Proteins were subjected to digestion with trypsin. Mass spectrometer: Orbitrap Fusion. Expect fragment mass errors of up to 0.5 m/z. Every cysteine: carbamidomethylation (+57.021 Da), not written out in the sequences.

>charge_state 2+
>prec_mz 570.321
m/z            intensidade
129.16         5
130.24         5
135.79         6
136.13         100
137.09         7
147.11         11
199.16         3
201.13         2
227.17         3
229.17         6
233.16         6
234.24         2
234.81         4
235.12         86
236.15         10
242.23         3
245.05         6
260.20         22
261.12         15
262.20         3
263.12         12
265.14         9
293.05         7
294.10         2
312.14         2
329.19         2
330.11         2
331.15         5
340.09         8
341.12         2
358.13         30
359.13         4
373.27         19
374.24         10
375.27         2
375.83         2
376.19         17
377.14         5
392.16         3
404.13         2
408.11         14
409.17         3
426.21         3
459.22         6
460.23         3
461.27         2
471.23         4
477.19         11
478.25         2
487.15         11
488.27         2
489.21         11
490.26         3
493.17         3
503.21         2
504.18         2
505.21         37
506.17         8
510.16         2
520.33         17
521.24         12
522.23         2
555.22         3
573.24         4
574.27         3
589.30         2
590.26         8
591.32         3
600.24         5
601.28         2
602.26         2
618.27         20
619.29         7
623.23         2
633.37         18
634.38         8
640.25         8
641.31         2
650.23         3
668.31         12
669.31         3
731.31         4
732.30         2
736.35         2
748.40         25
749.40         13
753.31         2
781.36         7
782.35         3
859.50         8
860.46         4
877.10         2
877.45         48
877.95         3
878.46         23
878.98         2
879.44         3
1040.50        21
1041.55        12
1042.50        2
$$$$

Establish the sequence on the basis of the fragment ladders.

With a charge of 2+, the precursor at m/z 570.321 amounts to 1138.627 Da as a neutral molecule.

y series | from C-terminus | start H2O + H+ (19.018):
y1 147.11: +128.09 = K/Q
y2 260.20: +113.09 = L/I
y3 373.27: +113.07 = L/I
y4 520.33: +147.06 = F
y5 633.37: +113.04 = L/I
y6 748.40: +115.03 = D
y7 877.45: +129.05 = E
y8 1040.50: +163.05 = Y
Whole peptide (MH+) minus the last y ion: 99.13 = V

b-ion ladder, read starting at the N-terminus, from a single proton (1.007):
b2 263.12: +262.11 = possibly D + F, or D + M(+15.99), or M + M, or V + Y
b3 392.16: +129.04 = E

The peptide VYEDLFIIK is the match, with a theoretical mass of 1138.627 Da. These steps cannot tell L from I or K from Q.

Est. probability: 0.99
Labelled peaks: 136.13 [immonium Y] | 235.12 [a(2)] | 877.45 [y(7)] | 748.40 [y(6)] | 260.20 [y(2)] | 1040.50 [y(8)] | 373.27 [y(3)] | 633.37 [y(5)] | 520.33 [y(4)] | 749.40 [y(6) isotope] | 1041.55 [y(8) isotope] | 263.12 [b(2)] | 147.11 [y(1)] | 489.21 [b(4)-H2O] | 634.38 [y(5) isotope] | 859.50 [y(7)-H2O] | 245.05 [b(2)-H2O] | 129.16 [y(1)-H2O] | 242.23 [y(2)-H2O] | 392.16 [b(3)] | 490.26 [b(4)-H2O isotope]